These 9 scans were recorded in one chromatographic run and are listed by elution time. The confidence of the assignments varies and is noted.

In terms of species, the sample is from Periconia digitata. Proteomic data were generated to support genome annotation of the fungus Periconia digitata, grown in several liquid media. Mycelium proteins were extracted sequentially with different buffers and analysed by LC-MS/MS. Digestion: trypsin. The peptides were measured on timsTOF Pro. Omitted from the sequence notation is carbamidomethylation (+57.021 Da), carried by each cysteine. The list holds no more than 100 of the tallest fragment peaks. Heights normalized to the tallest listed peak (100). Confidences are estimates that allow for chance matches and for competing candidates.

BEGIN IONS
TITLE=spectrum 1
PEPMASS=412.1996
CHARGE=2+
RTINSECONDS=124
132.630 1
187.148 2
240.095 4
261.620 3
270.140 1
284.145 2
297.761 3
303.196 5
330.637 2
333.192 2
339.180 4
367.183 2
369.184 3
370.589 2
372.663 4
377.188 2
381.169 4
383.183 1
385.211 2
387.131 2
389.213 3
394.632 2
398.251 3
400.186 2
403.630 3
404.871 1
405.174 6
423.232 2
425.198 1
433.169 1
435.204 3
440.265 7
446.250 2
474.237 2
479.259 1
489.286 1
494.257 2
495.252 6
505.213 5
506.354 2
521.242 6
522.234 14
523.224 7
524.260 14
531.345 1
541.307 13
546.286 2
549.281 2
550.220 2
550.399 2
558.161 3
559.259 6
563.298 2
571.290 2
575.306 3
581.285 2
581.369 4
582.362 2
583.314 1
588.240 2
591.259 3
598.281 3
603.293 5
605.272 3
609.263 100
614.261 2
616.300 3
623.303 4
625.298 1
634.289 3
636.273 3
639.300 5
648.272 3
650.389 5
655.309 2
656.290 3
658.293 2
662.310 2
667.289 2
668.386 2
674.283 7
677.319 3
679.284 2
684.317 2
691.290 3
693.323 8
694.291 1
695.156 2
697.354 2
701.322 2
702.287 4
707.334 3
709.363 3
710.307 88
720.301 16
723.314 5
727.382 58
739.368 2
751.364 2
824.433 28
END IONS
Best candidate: LTSSEMR
Match confidence: 35%
Peaks accounted for:
ion	m/z
y4 2+	261.620
y3	435.204
y4-NH3	505.213
y4	522.234
y5-H2O	591.259
y5	609.263
y6	710.307

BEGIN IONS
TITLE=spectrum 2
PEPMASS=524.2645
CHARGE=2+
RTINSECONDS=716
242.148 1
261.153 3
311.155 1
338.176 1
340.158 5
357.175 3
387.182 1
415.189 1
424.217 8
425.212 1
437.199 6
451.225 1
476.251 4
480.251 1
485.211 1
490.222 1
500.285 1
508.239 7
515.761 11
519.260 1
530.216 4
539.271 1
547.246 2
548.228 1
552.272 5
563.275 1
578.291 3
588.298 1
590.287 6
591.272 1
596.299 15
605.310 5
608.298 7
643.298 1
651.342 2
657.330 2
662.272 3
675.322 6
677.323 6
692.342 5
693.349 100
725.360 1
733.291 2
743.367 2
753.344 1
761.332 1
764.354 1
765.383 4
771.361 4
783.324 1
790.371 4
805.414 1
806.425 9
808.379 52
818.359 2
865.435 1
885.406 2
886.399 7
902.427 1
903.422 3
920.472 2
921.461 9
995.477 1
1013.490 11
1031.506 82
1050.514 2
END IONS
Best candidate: unidentified

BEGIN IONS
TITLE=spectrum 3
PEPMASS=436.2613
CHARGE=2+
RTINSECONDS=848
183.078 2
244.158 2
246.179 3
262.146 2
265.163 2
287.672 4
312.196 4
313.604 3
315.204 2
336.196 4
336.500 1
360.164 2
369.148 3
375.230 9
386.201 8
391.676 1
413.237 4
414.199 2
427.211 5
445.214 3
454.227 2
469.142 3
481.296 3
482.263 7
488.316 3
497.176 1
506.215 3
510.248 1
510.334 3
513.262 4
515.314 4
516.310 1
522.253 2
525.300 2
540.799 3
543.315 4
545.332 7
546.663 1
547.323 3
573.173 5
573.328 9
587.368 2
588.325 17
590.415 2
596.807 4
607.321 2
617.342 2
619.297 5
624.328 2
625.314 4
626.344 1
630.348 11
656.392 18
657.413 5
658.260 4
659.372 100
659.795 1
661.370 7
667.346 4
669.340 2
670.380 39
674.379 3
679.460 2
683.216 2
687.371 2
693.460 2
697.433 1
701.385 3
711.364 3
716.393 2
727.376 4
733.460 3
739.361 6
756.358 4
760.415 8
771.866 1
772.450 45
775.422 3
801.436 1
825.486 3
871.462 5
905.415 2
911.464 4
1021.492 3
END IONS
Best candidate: VLAENVVK
Match confidence: 65%
Peaks accounted for:
ion	m/z
y2	246.179
b4	413.237
b5-NH3	510.248
y5	588.325
b6	626.344
y6	659.372
y7	772.450

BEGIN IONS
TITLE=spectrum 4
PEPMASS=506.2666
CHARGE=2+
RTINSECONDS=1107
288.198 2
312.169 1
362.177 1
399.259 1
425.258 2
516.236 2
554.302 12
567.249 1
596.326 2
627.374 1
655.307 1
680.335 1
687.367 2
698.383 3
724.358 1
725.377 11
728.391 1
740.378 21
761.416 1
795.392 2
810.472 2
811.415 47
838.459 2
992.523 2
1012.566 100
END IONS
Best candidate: SIAWELHR
Match confidence: 75%
Peaks accounted for:
ion	m/z
y5-NH3 2+	362.177
y3	425.258
y4	554.302
y5	740.378
y6	811.415

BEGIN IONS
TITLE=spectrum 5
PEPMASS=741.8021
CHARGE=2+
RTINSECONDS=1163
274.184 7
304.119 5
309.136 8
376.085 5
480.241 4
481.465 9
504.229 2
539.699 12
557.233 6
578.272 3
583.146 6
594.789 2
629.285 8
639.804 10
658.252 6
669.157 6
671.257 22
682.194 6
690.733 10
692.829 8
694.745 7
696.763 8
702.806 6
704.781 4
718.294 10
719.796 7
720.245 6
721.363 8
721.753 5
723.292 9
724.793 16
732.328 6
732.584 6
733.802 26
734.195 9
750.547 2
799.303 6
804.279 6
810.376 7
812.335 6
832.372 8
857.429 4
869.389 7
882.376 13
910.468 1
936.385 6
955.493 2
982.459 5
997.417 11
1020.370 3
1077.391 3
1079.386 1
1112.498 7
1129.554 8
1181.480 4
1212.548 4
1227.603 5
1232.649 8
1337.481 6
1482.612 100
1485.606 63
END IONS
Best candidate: none found

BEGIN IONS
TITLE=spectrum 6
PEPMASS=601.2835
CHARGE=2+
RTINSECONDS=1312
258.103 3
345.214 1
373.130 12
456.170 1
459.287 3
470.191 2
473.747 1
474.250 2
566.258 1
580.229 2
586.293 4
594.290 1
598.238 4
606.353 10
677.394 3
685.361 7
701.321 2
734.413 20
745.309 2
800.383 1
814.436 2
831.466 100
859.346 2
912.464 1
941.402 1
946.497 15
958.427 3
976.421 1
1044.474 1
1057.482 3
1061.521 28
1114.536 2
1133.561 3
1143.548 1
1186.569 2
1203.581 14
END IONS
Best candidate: not identified

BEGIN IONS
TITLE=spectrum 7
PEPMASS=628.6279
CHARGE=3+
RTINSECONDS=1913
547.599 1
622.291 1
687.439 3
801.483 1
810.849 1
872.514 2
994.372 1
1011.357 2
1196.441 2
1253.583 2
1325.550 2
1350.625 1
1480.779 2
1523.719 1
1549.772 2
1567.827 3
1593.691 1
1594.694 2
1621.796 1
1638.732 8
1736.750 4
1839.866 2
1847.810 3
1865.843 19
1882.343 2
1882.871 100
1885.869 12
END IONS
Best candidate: not identified

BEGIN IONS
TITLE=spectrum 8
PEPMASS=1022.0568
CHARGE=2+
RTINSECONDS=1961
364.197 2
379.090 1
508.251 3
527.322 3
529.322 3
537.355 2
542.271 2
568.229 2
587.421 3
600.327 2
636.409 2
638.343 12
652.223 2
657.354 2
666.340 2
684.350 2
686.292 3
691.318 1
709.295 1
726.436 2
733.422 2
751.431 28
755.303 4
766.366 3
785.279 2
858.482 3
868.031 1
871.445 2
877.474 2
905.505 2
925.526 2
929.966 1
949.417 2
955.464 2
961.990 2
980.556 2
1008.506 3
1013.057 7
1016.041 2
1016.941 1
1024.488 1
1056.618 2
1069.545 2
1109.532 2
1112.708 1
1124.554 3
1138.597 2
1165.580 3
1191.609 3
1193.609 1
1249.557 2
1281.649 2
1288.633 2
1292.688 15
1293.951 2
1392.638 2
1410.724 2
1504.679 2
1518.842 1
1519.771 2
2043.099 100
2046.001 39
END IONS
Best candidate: VDGGPVLIPGTNAPVEPPSVK
Match confidence: 65%
Peaks accounted for:
ion	m/z
y5	527.322
b7	638.343
b8-H2O	733.422
b8	751.431
y18-H2O 2+	877.474
b10	905.505
precursor-H2O 2+	1013.057
y11	1138.597
b13	1191.609
y13	1292.688
y15	1518.842
precursor	2043.099

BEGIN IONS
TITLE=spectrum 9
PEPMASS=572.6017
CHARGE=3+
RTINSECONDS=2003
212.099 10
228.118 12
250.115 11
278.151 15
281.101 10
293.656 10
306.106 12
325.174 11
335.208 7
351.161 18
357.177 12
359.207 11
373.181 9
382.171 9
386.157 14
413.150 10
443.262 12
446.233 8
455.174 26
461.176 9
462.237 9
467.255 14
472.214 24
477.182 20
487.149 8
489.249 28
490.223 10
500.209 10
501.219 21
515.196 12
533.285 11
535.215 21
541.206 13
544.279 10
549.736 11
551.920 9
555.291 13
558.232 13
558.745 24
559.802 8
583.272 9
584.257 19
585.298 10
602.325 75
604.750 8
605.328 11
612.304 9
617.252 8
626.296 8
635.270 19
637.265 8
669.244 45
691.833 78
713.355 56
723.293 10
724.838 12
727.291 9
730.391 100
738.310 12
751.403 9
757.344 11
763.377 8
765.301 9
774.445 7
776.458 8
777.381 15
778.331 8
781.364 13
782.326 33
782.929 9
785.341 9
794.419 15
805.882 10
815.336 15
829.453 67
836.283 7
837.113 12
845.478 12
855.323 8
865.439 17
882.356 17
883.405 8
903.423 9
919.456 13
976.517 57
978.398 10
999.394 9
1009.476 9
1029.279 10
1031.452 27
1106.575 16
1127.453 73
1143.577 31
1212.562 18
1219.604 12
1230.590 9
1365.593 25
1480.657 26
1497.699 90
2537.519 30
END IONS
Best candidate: no confident match